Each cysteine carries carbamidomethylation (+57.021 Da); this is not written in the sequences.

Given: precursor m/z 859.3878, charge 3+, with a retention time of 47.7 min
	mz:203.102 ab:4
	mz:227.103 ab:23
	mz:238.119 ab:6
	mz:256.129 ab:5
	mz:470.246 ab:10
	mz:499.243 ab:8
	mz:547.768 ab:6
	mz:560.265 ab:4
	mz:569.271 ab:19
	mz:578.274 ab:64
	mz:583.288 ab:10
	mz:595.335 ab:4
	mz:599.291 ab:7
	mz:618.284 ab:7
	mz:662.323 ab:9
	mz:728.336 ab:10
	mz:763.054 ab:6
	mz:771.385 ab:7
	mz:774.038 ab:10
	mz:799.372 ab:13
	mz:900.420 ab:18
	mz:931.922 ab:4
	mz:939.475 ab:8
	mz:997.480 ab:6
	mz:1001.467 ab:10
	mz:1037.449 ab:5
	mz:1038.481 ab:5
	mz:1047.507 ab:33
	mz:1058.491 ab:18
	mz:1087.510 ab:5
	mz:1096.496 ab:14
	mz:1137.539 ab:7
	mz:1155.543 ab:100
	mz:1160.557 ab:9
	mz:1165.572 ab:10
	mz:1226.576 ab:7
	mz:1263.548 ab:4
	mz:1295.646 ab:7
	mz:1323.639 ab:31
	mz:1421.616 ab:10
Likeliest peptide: ASPEPQR[Label:13C(6)]ENAS[Phospho]PAPGTTAEEAMSR[Label:13C(6)]
Match probability: 99%
PTMs: a heavy SILAC label on R7, phosphorylation on S11 and a heavy SILAC label on R24; Chemical formula: C88[13C]12H163N32O43PS; Precursor error: +0.1 ppm; Explained intensity: 81%; Protein: Large proline-rich protein BAG6 (BAG6, P46379); Residues: 963-986; Precursor neutral mass: 2575.142 Da; Order taken from the database: A1-P3, P5-S11, A21-R24
Interpreted peaks:
203.102 → int. TT
227.103 → int. PE
238.119 → b3-H2O
256.129 → b3
470.246 → y4
499.243 → b9-H2O(2+)
569.271 → y11-H2O(2+)
578.274 → y11(2+)
599.291 → y5
662.323 → y13(2+)
728.336 → y6
799.372 → y7
900.420 → y8
997.480 → b9-H2O
1001.467 → y9
1047.507 → y20-H3PO4(2+)
1058.491 → y10
1096.496 → y20(2+)
1137.539 → y11-H2O
1155.543 → y11
1160.557 → y22-H3PO4(2+)
1226.576 → y12
1323.639 → y13
1421.616 → b13

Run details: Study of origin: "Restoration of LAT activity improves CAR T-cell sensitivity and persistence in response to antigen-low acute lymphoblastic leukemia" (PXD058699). The sample was taken from Homo sapiens. The digest was prepared with trypsin. Which instrument and fragmentation? Q Exactive HF-X and HCD.